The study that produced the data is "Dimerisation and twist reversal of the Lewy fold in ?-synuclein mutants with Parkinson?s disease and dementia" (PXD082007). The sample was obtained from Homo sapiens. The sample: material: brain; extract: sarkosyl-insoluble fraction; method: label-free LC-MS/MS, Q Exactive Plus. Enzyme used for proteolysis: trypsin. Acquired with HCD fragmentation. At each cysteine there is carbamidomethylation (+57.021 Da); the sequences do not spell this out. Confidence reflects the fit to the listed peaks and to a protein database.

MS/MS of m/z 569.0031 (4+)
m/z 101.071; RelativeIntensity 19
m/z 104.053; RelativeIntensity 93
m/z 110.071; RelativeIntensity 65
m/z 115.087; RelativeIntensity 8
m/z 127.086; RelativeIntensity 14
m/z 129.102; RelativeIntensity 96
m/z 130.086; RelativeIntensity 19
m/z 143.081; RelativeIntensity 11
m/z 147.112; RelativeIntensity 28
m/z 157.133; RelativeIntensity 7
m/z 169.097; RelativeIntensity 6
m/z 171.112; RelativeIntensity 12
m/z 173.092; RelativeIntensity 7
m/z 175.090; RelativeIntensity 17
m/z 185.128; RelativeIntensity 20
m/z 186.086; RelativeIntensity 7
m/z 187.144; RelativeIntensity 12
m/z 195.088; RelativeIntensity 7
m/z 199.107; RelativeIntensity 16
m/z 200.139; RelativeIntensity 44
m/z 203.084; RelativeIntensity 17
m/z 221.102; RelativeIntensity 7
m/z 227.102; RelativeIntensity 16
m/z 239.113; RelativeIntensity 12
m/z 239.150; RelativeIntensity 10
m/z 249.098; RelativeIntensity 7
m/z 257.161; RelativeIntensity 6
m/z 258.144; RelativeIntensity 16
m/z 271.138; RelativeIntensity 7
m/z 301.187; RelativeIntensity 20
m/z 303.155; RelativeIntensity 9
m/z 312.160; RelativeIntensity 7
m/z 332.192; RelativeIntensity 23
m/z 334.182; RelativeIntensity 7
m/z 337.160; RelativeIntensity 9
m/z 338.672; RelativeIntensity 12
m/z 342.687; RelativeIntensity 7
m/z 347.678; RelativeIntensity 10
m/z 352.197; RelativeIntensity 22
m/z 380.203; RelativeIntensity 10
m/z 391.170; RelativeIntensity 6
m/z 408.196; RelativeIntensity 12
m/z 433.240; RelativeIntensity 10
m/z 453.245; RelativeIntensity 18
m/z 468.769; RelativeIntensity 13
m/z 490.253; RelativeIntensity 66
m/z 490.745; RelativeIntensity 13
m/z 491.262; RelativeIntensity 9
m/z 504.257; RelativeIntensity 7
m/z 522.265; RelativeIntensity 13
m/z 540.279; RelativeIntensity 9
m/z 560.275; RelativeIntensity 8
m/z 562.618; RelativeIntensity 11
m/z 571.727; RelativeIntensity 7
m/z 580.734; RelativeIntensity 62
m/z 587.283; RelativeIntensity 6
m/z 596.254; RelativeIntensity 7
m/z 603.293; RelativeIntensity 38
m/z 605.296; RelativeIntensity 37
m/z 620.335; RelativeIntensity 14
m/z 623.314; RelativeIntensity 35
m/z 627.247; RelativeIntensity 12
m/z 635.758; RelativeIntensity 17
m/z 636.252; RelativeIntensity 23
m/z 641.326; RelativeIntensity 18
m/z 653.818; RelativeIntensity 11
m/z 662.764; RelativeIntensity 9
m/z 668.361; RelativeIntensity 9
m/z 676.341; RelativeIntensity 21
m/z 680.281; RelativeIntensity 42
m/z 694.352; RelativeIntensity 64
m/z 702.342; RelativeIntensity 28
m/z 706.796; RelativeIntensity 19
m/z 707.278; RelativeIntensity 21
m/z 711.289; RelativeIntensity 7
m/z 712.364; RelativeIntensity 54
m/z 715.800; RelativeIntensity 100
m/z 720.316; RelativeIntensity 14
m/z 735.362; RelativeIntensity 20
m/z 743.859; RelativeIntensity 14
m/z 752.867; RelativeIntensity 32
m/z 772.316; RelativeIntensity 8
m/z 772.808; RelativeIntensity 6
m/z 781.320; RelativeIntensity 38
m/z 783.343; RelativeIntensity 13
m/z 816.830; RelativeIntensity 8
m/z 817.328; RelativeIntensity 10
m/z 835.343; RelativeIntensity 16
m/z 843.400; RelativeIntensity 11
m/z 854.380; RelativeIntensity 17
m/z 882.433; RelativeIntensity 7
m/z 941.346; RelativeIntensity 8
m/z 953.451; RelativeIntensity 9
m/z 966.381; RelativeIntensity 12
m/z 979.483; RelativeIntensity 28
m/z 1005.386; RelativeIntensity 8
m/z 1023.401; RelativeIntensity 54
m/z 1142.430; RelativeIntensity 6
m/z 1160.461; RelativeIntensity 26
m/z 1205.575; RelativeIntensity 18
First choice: TLHTSTAMAAQHGMDDDGTGQK
ID confidence: 0.99
Modified residues: none
Chemical formula: C90H145N29O36S2
Calculated mass: 2271.9848 Da
Precursor mass error: -0.7 ppm
From protein: Gelsolin (GSN, P06396)
Position in protein: 426-447
Taxon: Homo sapiens
Termini: one end was not made by the enzyme
Residues whose order the peaks leave open: T1-H3, A10-Q11, D16-G18, G20-Q21
Fragment assignments: Imm-Q at 101.071 | Imm-M at 104.053 | Imm-H at 110.071 | int AA-CO at 115.087 | y1-H2O at 129.102 | y1-NH3 at 130.086 | int AA at 143.081 | y1 at 147.112 | int TA at 173.092 | int AM-CO at 175.090 | int GQ at 186.086 | a2 at 187.144 | int HG at 195.088 | int AM at 203.084 | int HT-H2O at 221.102 | int HT at 239.113 | y2-H2O at 257.161 | y2-NH3 at 258.144 | int AAQ at 271.138 | b6-H2O++ at 312.160 | y3 at 332.192 | int AQH at 337.160 | b7-H2O++ at 347.678 | b3 at 352.197 | int AAQH at 408.196 | y4 at 433.240 | b4 at 453.245 | b5-H2O at 522.265 | b5 at 540.279 | y11-H2O++ at 571.727 | y11++ at 580.734 | y6-H2O at 587.283 | b6-H2O at 623.314 | y12-H2O++ at 635.758 | y12-NH3++ at 636.252 | b6 at 641.326 | y13++ at 680.281 | b7-H2O at 694.352 | y14-H2O++ at 706.796 | b7 at 712.364 | y14++ at 715.800 | y7 at 720.316 | y15-H2O++ at 772.316 | y15-NH3++ at 772.808 | y15++ at 781.320 | y8-H2O at 817.328 | y8 at 835.343 | b8 at 843.400 | y9 at 966.381 | y10-H2O at 1005.386 | y10 at 1023.401 | y11 at 1160.461